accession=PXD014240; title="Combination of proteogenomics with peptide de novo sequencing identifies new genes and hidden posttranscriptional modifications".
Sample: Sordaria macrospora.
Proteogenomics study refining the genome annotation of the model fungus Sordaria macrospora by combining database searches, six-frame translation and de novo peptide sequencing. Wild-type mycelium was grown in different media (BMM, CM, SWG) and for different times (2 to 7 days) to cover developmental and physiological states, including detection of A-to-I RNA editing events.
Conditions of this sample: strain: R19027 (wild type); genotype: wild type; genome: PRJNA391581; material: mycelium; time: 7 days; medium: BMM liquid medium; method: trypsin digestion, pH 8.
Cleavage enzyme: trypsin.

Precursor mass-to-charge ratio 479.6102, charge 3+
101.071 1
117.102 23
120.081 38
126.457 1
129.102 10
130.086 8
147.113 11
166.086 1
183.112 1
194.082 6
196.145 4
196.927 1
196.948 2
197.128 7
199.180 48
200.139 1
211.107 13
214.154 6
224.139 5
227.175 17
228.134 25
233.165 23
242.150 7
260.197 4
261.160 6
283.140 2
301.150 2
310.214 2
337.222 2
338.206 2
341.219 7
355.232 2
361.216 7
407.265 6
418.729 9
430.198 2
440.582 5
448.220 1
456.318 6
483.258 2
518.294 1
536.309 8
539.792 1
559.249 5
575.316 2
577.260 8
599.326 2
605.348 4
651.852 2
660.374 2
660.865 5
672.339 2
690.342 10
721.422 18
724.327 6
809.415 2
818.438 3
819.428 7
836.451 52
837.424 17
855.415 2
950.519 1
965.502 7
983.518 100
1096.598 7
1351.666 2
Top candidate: VQLIFN[Deamidated]GKEFLK
Assignment confidence: high
Monoisotopic mass: 1435.8075 Da; Mass error: +0.9 ppm; Intensity explained: 78%; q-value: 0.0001; Observed mass: 1435.809 Da
Labelled peaks: 101.071 imm Q; 120.081 imm F; 129.102 y1-H2O; 130.086 y1-NH3; 147.113 y1; 199.180 internal LI-CO; 200.139 a2; 211.107 b2-NH3; 214.154 internal QL-CO; 227.175 internal LI; 228.134 b2; 233.165 internal IF-CO; 242.150 internal QL; 260.197 y2; 261.160 internal IF; 301.150 internal N[Deamidated]GK; 341.219 b3; 355.232 internal QLI; 361.216 y6^2; 407.265 y3; 418.729 y7^2; 448.220 internal FN[Deamidated]GK; 483.258 y8-H2O^2; 518.294 y4-H2O; 536.309 y4; 605.348 y10^2; 660.374 y11-H2O^2; 660.865 y11-NH3^2; 721.422 y6; 818.438 y7-H2O; 819.428 y7-NH3; 836.451 y7; 965.502 y8-H2O; 983.518 y8; 1096.598 y9